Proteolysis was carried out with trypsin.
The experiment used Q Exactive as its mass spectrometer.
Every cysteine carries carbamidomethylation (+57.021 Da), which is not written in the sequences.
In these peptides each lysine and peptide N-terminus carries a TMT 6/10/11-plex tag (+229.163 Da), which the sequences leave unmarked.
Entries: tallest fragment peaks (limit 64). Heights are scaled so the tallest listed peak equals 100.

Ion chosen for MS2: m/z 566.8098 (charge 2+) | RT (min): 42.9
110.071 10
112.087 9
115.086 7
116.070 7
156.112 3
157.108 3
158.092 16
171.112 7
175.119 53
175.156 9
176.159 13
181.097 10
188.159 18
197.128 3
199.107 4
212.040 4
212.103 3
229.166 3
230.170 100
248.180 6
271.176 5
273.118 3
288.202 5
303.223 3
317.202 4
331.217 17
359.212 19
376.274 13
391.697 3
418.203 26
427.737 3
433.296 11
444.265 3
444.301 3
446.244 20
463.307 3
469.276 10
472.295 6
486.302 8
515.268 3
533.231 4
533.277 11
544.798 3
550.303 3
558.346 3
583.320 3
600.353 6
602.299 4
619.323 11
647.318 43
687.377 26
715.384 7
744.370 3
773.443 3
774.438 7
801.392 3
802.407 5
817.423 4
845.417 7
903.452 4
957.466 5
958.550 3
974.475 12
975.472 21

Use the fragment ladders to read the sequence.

The uncharged mass of the precursor at m/z 566.8098 (2+) is 1131.605 Da.

The y series goes from the C-terminus, and its starting value is water plus a proton (19.018):
y1 175.119: +156.101 = R
y2 288.202: +113.083 = L/I
y4 486.302: +198.100 = a gap (could be P + T, in either order)
y6 687.377: +201.075 = a gap (could be N + S, in either order)
y7 802.407: +115.030 = D
Whole peptide (MH+) minus the last y ion: 330.21 = T with the terminal +229.16

Reading the b ions from the N-terminus, with a proton (1.007) as the start:
b1 331.217: +330.210 = T with the terminal +229.16
b2 446.244: +115.027 = D
b3 533.277: +87.033 = S
b4 647.318: +114.041 = N
b5 744.370: +97.052 = P
b6 845.417: +101.047 = T
What is left from the last b ion to MH+ less water: 269.18 = a gap (could be L/I + R, in either order)

The matching peptide is TDSNPTLR; 1131.609 Da is its calculated mass. Caveat: nothing in these steps tells L from I.

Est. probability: 99%
Ions assigned:
112.087,R-NH3 immonium
157.108,y1-H2O
158.092,y1-NH3
175.119,y1
230.170,whole tag
271.176,y2-NH3
288.202,y2
303.223,a1
331.217,b1
446.244,b2
469.276,y4-NH3
486.302,y4
515.268,b3-H2O
533.277,b3
583.320,y5-NH3
619.323,a4
647.318,b4
687.377,y6
744.370,b5
802.407,y7
817.423,a6
845.417,b6